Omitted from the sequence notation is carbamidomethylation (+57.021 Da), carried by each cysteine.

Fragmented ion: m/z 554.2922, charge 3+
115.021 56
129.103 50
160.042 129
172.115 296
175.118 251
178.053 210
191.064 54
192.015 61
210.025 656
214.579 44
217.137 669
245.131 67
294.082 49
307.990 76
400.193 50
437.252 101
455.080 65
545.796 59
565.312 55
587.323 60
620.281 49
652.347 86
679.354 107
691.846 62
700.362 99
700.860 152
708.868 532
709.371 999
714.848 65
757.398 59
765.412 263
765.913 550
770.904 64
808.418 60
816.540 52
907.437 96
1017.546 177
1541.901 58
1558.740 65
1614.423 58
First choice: MLNERPLQNQYVR
Reliability: 99%
Other contenders: none close
Elemental formula: C71H117N23O21S; Observed mass: 1659.855 Da; Order taken from the database: N3-E4, P6-Q8, Y11-V12
Matched peaks:
217.137,a2
708.868,y11^2
765.412,y12^2
175.118,y1
1017.546,y8
700.860,y11-NH3^2 iso1
679.354,y5
437.252,y3
700.362,y11-NH3^2
245.131,b2
587.323,y9^2
565.312,y4
400.193,internal NER

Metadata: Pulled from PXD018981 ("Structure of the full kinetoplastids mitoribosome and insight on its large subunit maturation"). The study covers Leishmania tarentolae and Trypanosoma cruzi cruzi. Enzyme: trypsin. Measurements were performed with Q Exactive as the instrument.